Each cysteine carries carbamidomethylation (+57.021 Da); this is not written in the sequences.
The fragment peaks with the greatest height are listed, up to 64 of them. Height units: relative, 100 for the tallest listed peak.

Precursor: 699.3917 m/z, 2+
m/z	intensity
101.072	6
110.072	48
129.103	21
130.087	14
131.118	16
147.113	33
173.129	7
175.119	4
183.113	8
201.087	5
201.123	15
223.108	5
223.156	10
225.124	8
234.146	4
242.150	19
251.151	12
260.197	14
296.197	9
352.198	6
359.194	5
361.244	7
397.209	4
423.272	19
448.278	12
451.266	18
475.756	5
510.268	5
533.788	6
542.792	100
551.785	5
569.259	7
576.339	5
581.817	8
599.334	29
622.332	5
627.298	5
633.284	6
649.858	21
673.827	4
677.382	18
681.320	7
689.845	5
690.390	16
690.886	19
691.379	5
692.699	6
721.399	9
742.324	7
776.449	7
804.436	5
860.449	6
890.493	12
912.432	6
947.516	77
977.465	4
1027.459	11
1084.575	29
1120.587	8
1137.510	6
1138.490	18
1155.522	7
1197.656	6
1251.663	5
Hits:
- VTLHGNVTQSTLK [near certain]
Calculated monoisotopic mass: 1396.7674 Da
Explained intensity: 77%
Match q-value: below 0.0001
Protein: Erythronate-4-phosphate dehydrogenase (pdxB, Q7N2B2)
Order taken from the database: none
What each peak is: y1 +K at 147.113, y2 +L at 260.197, y3 +T at 361.244, y4 +S at 448.278, y5 +Q at 576.339, y6 +T at 677.382, y7 +V at 776.449, y8 +N at 890.493, y9 +G at 947.516, y10 +H at 1084.575, y10(2+) at 542.792, y11 +L at 1197.656, y11(2+) at 599.334, y12(2+) +T at 649.858, b2 +VT at 201.123, b4 +LH at 451.266, b6 +GN at 622.332, b7 +V at 721.399, b9(2+) +TQ at 475.756, b12 +STL at 1251.663, y1-H2O at 129.103, y1-NH3 at 130.087, y10-H2O(2+) at 533.788, b2-H2O at 183.113, b3-H2O at 296.197, b7-H2O(2+) at 352.198, b8-H2O at 804.436, b10-H2O(2+) at 510.268, a2 at 173.129, a4 at 423.272, prec-H2O(2+) at 690.390, int LH-CO at 223.156, int LH at 251.151, immonium Q at 101.072, immonium H at 110.072, prec-H2O(2+) iso1 at 690.886, prec-H2O(2+) iso2 at 691.379

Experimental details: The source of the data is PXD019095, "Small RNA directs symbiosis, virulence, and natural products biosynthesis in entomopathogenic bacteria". Species: Photorhabdus laumondii. The proteins underwent trypsin digestion. What were the spectra measured on? Q Exactive.